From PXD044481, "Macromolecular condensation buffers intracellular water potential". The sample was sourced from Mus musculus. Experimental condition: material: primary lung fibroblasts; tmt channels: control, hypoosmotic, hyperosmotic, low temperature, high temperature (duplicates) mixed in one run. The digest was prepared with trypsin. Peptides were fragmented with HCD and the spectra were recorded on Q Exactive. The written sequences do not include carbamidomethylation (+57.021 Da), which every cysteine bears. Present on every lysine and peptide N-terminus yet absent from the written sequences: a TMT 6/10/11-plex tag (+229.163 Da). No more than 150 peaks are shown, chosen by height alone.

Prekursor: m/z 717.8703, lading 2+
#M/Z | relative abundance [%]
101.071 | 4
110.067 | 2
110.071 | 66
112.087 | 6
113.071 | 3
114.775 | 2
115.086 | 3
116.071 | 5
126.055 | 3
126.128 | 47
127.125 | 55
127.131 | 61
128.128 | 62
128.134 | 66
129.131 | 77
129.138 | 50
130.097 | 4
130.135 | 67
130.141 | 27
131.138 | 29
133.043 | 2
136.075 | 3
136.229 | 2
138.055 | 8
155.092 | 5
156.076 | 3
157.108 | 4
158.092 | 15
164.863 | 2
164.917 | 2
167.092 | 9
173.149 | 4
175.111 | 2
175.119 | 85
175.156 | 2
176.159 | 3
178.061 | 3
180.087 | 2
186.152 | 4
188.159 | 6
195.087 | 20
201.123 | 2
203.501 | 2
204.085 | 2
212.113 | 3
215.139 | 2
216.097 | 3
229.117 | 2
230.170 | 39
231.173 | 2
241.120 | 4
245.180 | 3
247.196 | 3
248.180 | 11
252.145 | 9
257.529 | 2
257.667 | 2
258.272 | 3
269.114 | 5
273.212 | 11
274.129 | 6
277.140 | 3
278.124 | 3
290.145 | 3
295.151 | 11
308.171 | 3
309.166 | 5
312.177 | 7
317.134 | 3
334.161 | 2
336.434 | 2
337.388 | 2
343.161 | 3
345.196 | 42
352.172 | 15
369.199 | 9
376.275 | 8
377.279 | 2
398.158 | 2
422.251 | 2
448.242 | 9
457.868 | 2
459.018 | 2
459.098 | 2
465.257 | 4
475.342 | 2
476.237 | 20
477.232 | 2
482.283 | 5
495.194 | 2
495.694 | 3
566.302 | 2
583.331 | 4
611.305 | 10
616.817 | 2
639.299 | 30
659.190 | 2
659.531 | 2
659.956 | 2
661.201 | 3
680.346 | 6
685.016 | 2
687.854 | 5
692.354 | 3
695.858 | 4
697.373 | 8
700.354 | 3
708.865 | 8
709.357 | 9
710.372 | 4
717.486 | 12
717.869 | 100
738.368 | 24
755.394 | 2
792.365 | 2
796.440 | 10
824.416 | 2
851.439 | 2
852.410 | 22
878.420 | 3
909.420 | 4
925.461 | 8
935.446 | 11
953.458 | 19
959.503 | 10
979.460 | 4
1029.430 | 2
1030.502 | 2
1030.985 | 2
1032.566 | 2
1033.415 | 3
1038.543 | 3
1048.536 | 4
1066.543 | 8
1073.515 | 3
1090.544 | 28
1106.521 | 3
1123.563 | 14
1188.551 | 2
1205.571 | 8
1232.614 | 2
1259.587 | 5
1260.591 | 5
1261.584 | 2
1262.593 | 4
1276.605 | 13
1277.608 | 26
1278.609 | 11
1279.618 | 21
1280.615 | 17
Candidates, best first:
- DMYVNTIGHR, probability 0.99
PTMs: only the fixed ones
Chemical formula: C59[13C]4H100N17[15N]O18S
Calculated monoisotopic mass: 1433.7288 Da
Mass error: -1.9 ppm
Explained intensity: 76%
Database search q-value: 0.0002
Source protein: Enoyl-CoA delta isomerase 1, mitochondrial (Eci1, P42125)
Protein positions: 178-187
Organism: Mus musculus
Observed mass: 1433.726 Da
Order not fixed by the main ion series: none
Explained peaks: 110.071 (immonium H), 112.087 (immonium R-NH3), 126.128 (reporter), 127.125 (reporter), 127.131 (reporter), 128.128 (reporter), 128.134 (reporter), 129.131 (reporter), 129.138 (reporter), 130.135 (reporter), 130.141 (reporter), 131.138 (reporter), 136.075 (immonium Y), 157.108 (y1-H2O), 158.092 (y1-NH3), 167.092 (internal-GH-CO), 175.119 (y1), 195.087 (internal-GH), 215.139 (internal-TI), 216.097 (internal-NT), 230.170 (intact tag), 231.173 (intact tag isotope), 295.151 (y2-NH3), 308.171 (internal-IGH), 312.177 (y2), 345.196 (b1), 352.172 (y3-NH3), 369.199 (y3), 448.242 (a2), 465.257 (y4-NH3), 476.237 (b2), 482.283 (y4), 566.302 (y5-NH3), 583.331 (y5), 611.305 (a3), 639.299 (b3), 680.346 (y6-NH3), 697.373 (y6), 708.865 (precursor-H2O^2+), 709.357 (precursor-NH3^2+), 710.372 (a4), 717.869 (precursor^2+), 738.368 (b4), 796.440 (y7), 824.416 (a5), 852.410 (b5), 925.461 (a6), 935.446 (b6-H2O), 953.458 (b6), 959.503 (y8), 1038.543 (a7), 1048.536 (b7-H2O), 1066.543 (b7), 1073.515 (y9-NH3), 1090.544 (y9), 1123.563 (b8)